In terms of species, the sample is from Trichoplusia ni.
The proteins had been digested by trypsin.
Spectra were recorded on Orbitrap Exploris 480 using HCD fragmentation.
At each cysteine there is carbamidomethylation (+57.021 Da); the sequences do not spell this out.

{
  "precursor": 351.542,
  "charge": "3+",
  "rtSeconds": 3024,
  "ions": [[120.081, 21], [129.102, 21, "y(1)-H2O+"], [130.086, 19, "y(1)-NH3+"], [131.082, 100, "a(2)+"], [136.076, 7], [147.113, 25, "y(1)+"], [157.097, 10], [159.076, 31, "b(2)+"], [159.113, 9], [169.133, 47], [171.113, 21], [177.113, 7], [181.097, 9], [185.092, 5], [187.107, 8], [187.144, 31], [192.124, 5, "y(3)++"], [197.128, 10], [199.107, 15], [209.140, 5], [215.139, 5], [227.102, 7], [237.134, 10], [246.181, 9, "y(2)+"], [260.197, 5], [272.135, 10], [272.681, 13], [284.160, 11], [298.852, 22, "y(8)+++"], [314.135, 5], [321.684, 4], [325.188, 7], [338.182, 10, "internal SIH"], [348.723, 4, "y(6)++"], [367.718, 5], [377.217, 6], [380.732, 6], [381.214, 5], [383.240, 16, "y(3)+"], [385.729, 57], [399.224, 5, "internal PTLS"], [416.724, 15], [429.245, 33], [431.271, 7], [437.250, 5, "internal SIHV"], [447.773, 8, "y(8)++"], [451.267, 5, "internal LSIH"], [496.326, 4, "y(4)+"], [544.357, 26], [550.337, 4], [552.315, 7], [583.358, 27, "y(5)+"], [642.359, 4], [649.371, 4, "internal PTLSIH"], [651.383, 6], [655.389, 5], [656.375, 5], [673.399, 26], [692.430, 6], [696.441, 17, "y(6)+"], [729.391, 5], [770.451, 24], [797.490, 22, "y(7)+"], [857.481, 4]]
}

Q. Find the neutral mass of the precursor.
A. A neutral mass of 1051.604 Da follows from (m/z − 1.00728) × 3.

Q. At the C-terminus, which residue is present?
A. The residue is lysine (K).

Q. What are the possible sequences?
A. SAPTLSIHVK
Assignment confidence: very high, 99%